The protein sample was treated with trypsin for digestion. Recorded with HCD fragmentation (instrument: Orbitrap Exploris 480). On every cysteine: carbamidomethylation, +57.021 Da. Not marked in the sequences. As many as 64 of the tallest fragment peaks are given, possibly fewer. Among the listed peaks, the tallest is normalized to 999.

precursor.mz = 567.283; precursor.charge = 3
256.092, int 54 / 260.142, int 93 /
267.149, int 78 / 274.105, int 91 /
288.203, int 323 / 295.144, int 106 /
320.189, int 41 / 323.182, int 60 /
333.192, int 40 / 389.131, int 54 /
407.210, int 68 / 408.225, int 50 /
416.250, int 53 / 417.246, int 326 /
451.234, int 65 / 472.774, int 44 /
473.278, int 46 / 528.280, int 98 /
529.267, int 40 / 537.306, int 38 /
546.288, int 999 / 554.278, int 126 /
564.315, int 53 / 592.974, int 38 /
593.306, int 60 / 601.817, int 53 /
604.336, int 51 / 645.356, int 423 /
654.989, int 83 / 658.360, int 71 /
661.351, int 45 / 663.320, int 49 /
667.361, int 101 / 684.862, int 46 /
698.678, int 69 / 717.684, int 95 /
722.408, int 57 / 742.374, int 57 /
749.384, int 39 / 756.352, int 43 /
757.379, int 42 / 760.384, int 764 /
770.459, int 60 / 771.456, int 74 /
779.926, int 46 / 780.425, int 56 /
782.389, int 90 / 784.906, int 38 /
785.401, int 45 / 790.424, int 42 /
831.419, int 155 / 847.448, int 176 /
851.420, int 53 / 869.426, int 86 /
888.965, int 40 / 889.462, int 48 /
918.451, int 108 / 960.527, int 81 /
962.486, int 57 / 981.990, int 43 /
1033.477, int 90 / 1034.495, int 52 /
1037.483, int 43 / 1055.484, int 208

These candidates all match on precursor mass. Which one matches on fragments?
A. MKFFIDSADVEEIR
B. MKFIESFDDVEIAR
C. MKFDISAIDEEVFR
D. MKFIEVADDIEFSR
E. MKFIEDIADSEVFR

A - MKFFIDSADVEEIR. How many b and y ions match? 17 for A, 3 for B, 3 for C, 3 for D and 3 for E.

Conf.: 99%
Peak labels:
  288.203 y2
  417.246 y3
  546.288 y4
  645.356 y5
  323.182 y5^2
  760.384 y6
  831.419 y7
  918.451 y8
  1033.477 y9
  784.906 y13^2
  260.142 b2
  407.210 b3
  554.278 b4
  667.361 b5
  782.389 b6
  869.426 b7
  1055.484 b9
  528.280 y4-H2O
  529.267 y4-NH3
  742.374 y6-H2O
  1037.483 b9-H2O
  256.092 int DSA-H2O
  267.149 int FF-CO
  274.105 int DSA
  295.144 int FF
  389.131 int DSAD
  408.225 int FFI
  785.401 y13^2 iso1